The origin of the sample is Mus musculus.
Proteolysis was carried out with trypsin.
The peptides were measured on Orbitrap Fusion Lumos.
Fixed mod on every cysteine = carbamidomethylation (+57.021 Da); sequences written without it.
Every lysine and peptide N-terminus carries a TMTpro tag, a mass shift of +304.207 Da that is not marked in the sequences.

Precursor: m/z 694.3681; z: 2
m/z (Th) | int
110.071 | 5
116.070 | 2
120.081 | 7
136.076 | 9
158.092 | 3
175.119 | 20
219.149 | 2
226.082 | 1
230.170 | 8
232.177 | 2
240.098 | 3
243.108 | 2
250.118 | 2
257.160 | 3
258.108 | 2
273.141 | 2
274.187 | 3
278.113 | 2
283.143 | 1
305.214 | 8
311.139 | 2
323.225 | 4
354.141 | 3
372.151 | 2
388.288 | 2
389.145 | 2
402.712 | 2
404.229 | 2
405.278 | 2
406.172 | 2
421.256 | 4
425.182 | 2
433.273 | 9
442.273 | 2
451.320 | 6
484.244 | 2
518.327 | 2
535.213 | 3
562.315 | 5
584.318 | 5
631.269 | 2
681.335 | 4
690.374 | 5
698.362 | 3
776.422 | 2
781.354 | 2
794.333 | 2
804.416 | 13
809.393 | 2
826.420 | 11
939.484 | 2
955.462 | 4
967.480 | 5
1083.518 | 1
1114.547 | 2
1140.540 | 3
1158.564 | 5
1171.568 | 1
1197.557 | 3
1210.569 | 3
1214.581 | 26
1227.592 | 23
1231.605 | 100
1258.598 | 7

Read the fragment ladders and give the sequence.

Precursor record: m/z 694.3681 | charge 2+ | neutral mass 1386.722 Da.

In the y series, reading runs from the C-terminus and begins at water plus a proton (19.018):
y1 175.119: +156.101 = R
y2 274.187: +99.068 = V
y3 421.256: +147.069 = F
y4 584.318: +163.062 = Y
y5 698.362: +114.044 = N
y6 826.420: +128.058 = Q
y7 955.462: +129.042 = E
From the last y ion up to MH+: 432.27 = Q with the terminal +304.21

The b-ion series, read from the N-terminus, with a start of 1.007 (one proton):
b1 433.273: +432.266 = Q with the terminal +304.21
b2 562.315: +129.042 = E
b3 690.374: +128.059 = Q
b4 804.416: +114.042 = N
b5 967.480: +163.064 = Y
b6 1114.547: +147.067 = F
Beyond the last b ion, up to the whole peptide (MH+, less water): 255.17 = perhaps R + V (order unknown)

The matching sequence is QEQNYFVR, which has a calculated mass of 1386.722 Da.

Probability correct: 99%
Assignments: [(120.081, "imm. F"), (136.076, "imm. Y"), (158.092, "y1-NH3"), (175.119, "y1"), (257.160, "y2-NH3"), (274.187, "y2"), (305.214, "cleaved tag"), (354.141, "int(EQN-H2O)"), (372.151, "int(EQN)"), (404.229, "y3-NH3"), (405.278, "a1"), (406.172, "int(QNY)"), (421.256, "y3"), (425.182, "int(NYF)"), (433.273, "b1"), (535.213, "int(EQNY)"), (562.315, "b2"), (584.318, "y4"), (681.335, "y5-NH3"), (690.374, "b3"), (698.362, "y5"), (776.422, "a4"), (804.416, "b4"), (809.393, "y6-NH3"), (826.420, "y6"), (939.484, "a5"), (955.462, "y7"), (967.480, "b5"), (1114.547, "b6")]